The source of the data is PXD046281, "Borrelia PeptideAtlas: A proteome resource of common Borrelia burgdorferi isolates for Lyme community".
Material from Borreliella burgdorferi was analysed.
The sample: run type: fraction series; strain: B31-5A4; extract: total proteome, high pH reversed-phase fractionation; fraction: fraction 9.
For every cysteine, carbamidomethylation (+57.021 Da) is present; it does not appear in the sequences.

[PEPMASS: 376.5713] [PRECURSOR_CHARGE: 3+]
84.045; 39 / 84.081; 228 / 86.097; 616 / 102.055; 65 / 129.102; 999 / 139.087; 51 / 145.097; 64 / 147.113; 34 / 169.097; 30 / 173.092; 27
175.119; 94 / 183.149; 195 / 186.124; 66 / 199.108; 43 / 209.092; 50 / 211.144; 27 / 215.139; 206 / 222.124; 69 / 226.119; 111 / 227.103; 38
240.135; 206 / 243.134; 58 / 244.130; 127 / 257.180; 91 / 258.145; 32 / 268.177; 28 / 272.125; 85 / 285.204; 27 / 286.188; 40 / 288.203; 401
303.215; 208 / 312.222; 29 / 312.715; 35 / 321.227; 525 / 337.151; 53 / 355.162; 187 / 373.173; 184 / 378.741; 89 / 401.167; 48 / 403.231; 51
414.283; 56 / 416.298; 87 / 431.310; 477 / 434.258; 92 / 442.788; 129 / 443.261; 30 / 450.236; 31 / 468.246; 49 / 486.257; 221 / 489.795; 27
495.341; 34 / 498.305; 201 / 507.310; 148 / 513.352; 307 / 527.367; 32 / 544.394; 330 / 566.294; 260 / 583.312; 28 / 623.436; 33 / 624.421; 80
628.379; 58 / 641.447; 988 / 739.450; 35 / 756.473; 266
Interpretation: unknown